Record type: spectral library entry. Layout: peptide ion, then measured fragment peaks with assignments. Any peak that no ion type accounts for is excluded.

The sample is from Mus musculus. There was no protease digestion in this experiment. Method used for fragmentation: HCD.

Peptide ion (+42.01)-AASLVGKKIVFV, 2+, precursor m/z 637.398
{114.055, 9} (b1)
{118.087, 4} (y1)
{120.081, 61} (F immonium)
{141.066, 4} (int(AS-H2O))
{159.077, 4} (int(AS))
{173.129, 11} (int(SL-CO))
{185.092, 48} (b2)
{185.165, 35} (int(LV-CO))
{186.124, 11} (int(GK))
{201.124, 11} (int(SL))
{213.160, 15} (int(LV))
{244.130, 18} (a3)
{247.144, 21} (y2-H2O)
{254.114, 100} (b3-H2O)
{254.150, 8} (int(ASL-H2O))
{265.155, 83} (y2)
{272.124, 66} (b3)
{272.161, 4} (int(ASL))
{285.192, 6} (int(VGK))
{314.219, 6} (int(GKK))
{357.214, 6} (a4)
{367.198, 82} (b4-H2O)
{385.209, 44} (b4)
{413.288, 6} (int(VGKK))
{427.303, 8} (int(GKKI))
{445.298, 8} (y8++)
{446.785, 3} (b9-H2O++)
{469.350, 4} (int(KKIV))
{484.277, 11} (b5)
{501.840, 6} (y9++)
{505.324, 4} (b10++)
{545.356, 9} (y10++)
{580.875, 6} (y11++)
{605.403, 5} (y5)
{733.498, 3} (y6)
{790.520, 27} (y7)
{797.489, 9} (b8)
{889.588, 18} (y8)
{892.562, 3} (b9-H2O)
{910.573, 14} (b9)
{1002.672, 4} (y9)
{1009.642, 22} (b10)
Estimated probability: 99%

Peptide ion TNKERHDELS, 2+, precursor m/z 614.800
{106.050, 4} (y1)
{110.072, 13} (H immonium)
{199.072, 5} (b2-NH3)
{201.124, 3} (y2-H2O)
{215.139, 3} (int(EL-CO))
{216.098, 17} (b2)
{219.134, 8} (y2)
{227.067, 3} (int(DE-H2O))
{243.134, 4} (int(EL))
{245.077, 6} (int(DE))
{327.167, 3} (b3-NH3)
{340.151, 6} (int(DEL-H2O))
{358.161, 6} (int(DEL))
{432.210, 5} (b7-H2O++)
{432.701, 5} (b7-NH3++)
{441.215, 31} (b7++)
{473.236, 6} (b4)
{496.731, 11} (b8-H2O++)
{497.222, 11} (b8-NH3++)
{505.737, 76} (b8++)
{507.255, 13} (y8++)
{538.237, 4} (int(ERHD))
{553.274, 13} (b9-H2O++)
{553.767, 8} (b9-NH3++)
{562.279, 100} (b9++)
{564.276, 8} (y9++)
{600.263, 4} (y5)
{605.795, 24} (precursor-H2O++)
{629.337, 6} (b5)
{756.364, 11} (y6)
{766.396, 7} (b6)
{881.423, 12} (b7)
{885.407, 15} (y7)
{1010.466, 8} (b8)
{1013.502, 13} (y8)
Estimated probability: 99%

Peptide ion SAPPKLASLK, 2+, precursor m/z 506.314
{129.103, 23} (y1-H2O)
{130.087, 7} (y1-NH3)
{131.082, 20} (a2)
{141.066, 2} (b2-H2O)
{141.103, 3} (int(AP-CO))
{147.113, 12} (y1)
{159.077, 13} (b2)
{169.098, 3} (int(AP))
{195.113, 2} (int(PP))
{201.124, 2} (int(SL))
{226.155, 2} (int(PK))
{242.187, 2} (y2-H2O)
{256.130, 2} (b3)
{260.197, 10} (y2)
{323.208, 2} (int(PPK))
{378.753, 11} (y7++)
{418.276, 4} (y8-H2O++)
{427.280, 100} (y8++)
{462.798, 2} (y9++)
{531.351, 2} (y5)
{594.363, 1} (b6)
{610.393, 2} (int(PKLASL))
{659.446, 2} (y6)
{756.499, 18} (y7)
{853.552, 12} (y8)
Estimated probability: 99%

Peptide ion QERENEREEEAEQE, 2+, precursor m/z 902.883
{101.071, 3} (a1)
{102.055, 2} (E immonium)
{130.050, 1} (y1-H2O)
{148.060, 2} (y1)
{201.087, 1} (int(EA))
{240.098, 2} (b2-H2O)
{241.082, 2} (b2-NH3)
{258.109, 4} (b2)
{259.092, 4} (y2-NH3)
{276.119, 4} (y2)
{388.136, 1} (y3-NH3)
{405.162, 1} (y3)
{414.210, 1} (b3)
{536.245, 2} (b8++)
{543.253, 2} (b4)
{600.765, 4} (b9++)
{656.773, 1} (b10-NH3++)
{665.287, 7} (b10++)
{692.292, 1} (b11-NH3++)
{700.805, 3} (b11++)
{756.322, 1} (b12-H2O++)
{756.814, 2} (b12-NH3++)
{765.327, 11} (b12++)
{774.332, 7} (y12++)
{786.337, 4} (b6)
{820.846, 2} (b13-NH3++)
{829.356, 8} (b13++)
{893.877, 58} (precursor-H2O++)
{894.373, 100} (precursor-NH3++)
{1019.426, 5} (y8)
{1262.509, 2} (y10)
{1383.572, 1} (b11-NH3)
{1391.556, 2} (y11)
{1512.624, 2} (b12-NH3)
Estimated probability: 99%

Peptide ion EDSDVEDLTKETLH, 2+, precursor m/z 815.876
{110.072, 36} (H immonium)
{156.077, 100} (y1)
{217.082, 14} (a2)
{227.067, 15} (b2-H2O)
{245.077, 18} (b2)
{269.161, 9} (y2)
{314.099, 7} (b3-H2O)
{370.210, 7} (y3)
{429.126, 21} (b4-H2O)
{447.136, 15} (b4)
{499.252, 9} (y4)
{528.195, 8} (b5-H2O)
{546.205, 9} (b5)
{627.348, 7} (y5)
{693.842, 14} (y12++)
{728.395, 14} (y6)
{806.872, 27} (precursor-H2O++)
{841.479, 8} (y7)
{956.506, 15} (y8)
{1085.550, 20} (y9)
Estimated probability: 99%